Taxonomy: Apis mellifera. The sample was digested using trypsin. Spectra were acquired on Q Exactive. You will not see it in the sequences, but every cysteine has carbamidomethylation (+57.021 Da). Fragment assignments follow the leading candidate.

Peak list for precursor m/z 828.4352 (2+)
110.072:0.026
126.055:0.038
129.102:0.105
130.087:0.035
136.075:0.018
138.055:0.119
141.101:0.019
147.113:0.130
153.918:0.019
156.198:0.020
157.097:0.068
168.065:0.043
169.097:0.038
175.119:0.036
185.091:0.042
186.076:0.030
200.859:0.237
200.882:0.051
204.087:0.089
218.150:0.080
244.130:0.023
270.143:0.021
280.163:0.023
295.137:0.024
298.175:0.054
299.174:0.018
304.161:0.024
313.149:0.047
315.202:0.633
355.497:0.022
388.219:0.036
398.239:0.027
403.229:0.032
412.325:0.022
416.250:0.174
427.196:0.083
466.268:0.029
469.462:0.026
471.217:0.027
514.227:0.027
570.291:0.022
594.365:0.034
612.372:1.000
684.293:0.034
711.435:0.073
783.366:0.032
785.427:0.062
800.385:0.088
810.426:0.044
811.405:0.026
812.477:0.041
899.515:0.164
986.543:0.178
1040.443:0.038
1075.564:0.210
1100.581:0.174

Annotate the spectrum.
147.113 y1+ +K
218.150 y2+ +A
315.202 y3+ +P
416.250 y4+ +T
612.372 y6+ +PV
711.435 y7+ +V
812.477 y8+ +T
899.515 y9+ +S
986.543 y10+ +S
1100.581 y11+ +N
157.097 b2+ +VG
244.130 b3+ +S
130.087 y1-NH3+
298.175 y3-NH3+
398.239 y4-H2O+
594.365 y6-H2O+
129.102 a2+
141.101 PA-CO internal
169.097 PA internal
185.091 SP internal
270.143 TPA internal
295.137 PSQ-H2O internal
313.149 PSQ internal
427.196 PSQN internal
466.268 PVTPA internal
514.227 PSQNS internal

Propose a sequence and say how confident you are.
VGSPSQNSSTVPVTPAK (prob. 0.99)

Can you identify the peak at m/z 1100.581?
The ion y11+ gives the peak at m/z 1100.581; it corresponds to the last 11 residues (NSSTVPVTPAK), charge 1+.

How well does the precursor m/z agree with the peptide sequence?
The calculated m/z equals 828.4336; accordingly, the error equals +2.0 ppm.

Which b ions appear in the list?
b2 and b3.

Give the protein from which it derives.
Nuclear pore complex protein Nup154 isoform X1 (LOC412721, A0A7M7IN56), residues 918 to 934.